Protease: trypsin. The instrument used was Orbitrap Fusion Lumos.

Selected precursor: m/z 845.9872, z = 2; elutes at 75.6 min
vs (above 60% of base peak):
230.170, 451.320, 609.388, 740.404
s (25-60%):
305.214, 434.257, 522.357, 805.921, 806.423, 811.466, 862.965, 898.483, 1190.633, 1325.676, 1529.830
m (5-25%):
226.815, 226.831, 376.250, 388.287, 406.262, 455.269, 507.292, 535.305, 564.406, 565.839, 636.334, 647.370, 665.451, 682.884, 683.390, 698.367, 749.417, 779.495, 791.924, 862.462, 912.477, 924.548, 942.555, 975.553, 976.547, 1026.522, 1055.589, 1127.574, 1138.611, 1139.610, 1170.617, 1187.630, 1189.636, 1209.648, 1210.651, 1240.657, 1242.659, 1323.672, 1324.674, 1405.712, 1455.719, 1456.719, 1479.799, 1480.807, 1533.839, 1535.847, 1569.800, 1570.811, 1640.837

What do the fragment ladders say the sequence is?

For the precursor at m/z 845.9872 in charge state 2+, the neutral mass is 1689.960 Da.

Starting from water plus a proton (19.018), the y series reads from the C-terminus:
y1 451.320: +432.302 = K(+304.21)
y2 564.406: +113.086 = L/I
y3 665.451: +101.045 = T
y4 779.495: +114.044 = N
y5 942.555: +163.060 = Y
The last y ion falls 748.41 short of MH+, which corresponds to an open gap

b series, read from the N-terminus, beginning at a proton (1.007):
b1 376.250: +375.243 = A with the terminal +304.21
b2 507.292: +131.042 = M
b3 636.334: +129.042 = E
b4 749.417: +113.083 = L/I
b5 912.477: +163.060 = Y
b6 1026.522: +114.045 = N
b7 1127.574: +101.052 = T
b8 1240.657: +113.083 = L/I
MH+ minus water minus the last b ion: 432.30 = K(+304.21)

The matching peptide is (tmtpro)-AMELYNTLK(tmtpro); 1689.962 Da is its calculated mass. Note that the steps do not separate L from I.

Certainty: confident
Peak assignments: whole tag = 305.214, b1 = 376.250, y1 = 451.320, b2 = 507.292, y2 = 564.406, b3 = 636.334, y3 = 665.451, b4 = 749.417, y4 = 779.495, b5 = 912.477, y5-H2O = 924.548, y5 = 942.555, b6 = 1026.522, b7 = 1127.574, b8 = 1240.657
Probable second peptide in the scan: (tmtpro)-ETYK(tmtpro)YADMLAMSAK(tmtpro)/3 at m/z 845.46, with y2 = 522.357, b2 = 535.305, y3 = 609.388, b3 = 698.367, y5 = 811.466, y7 = 1055.589, y8 = 1170.617, b7 = 1479.799